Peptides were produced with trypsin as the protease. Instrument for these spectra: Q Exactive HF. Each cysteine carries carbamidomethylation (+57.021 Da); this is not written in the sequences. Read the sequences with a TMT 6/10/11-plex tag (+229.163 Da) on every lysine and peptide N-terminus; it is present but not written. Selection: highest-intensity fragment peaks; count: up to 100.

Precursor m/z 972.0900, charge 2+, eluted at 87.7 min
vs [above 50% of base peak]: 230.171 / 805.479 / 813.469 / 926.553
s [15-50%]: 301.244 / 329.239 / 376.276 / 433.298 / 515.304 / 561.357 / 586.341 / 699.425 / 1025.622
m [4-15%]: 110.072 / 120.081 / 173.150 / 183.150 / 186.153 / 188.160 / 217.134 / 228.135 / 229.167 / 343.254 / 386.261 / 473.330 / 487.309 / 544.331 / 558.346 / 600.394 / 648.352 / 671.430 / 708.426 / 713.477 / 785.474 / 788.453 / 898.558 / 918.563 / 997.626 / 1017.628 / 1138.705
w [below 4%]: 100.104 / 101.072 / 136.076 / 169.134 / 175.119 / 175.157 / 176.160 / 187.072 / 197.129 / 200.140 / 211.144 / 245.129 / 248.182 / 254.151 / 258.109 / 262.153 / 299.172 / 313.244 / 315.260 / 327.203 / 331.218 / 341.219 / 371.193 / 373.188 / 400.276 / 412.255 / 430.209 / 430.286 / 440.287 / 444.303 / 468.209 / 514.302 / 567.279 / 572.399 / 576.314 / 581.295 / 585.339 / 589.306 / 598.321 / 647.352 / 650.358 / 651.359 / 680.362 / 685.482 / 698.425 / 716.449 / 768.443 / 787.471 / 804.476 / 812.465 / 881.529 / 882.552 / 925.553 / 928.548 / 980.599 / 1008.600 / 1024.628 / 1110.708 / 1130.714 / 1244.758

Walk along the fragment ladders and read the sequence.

For the precursor at m/z 972.0900 in charge state 2+, the neutral mass is 1942.165 Da.

y series | from C-terminus | start H2O + H+ (19.018):
y1 376.276: +357.258 = K(+229.16)
y2 433.298: +57.022 = G
y3 561.357: +128.059 = Q
y4 708.426: +147.069 = F
y5 805.479: +97.053 = P
y6 918.563: +113.084 = L/I
y7 1017.628: +99.065 = V
y8 1130.714: +113.086 = L/I
y9 1244.758: +114.044 = N
Gap between the last y ion and the whole peptide (MH+): 698.41 = a gap of unknown composition

b-ion ladder, read starting at the N-terminus, from a single proton (1.007):
b1 329.239: +328.232 = V with the terminal +229.16
b2 386.261: +57.022 = G
b3 515.304: +129.043 = E
b4 586.341: +71.037 = A
b5 699.425: +113.084 = L/I
b6 813.469: +114.044 = N
b7 926.553: +113.084 = L/I
b8 1025.622: +99.069 = V
b9 1138.705: +113.083 = L/I

The assignment is VGEALNLVIPFQGK, and calculation gives its mass as 1942.166 Da. Caveat: nothing in these steps tells L from I.

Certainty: secure, 99%
Peaks accounted for: y1 = 376.276; y2 = 433.298; y3 = 561.357; y4 = 708.426; y5 = 805.479; y6 = 918.563; y7 = 1017.628; y8 = 1130.714; y9 = 1244.758; b1 = 329.239; b2 = 386.261; b3 = 515.304; b4 = 586.341; b5 = 699.425; b6 = 813.469; b7 = 926.553; b8 = 1025.622; b9 = 1138.705; y3-NH3 = 544.331; y5-NH3 = 788.453; b8-NH3 = 1008.600; a1 = 301.244; a3 = 487.309; a4 = 558.346; a5 = 671.430; a6 = 785.474; a7 = 898.558; a8 = 997.626; a9 = 1110.708; internal IP-CO = 183.150; internal GE = 187.072; internal LN-CO = 200.140; internal IP = 211.144; internal PF-CO = 217.134; internal LN = 228.135; internal PF = 245.129; internal GEA = 258.109; internal ALN = 299.172; internal NLV = 327.203; internal LNL = 341.219; internal GEAL = 371.193; internal PFQ = 373.188; internal ALNL = 412.255; internal PFQG = 430.209; internal LNLV = 440.287; immonium Q = 101.072; immonium F = 120.081; cleaved tag = 230.171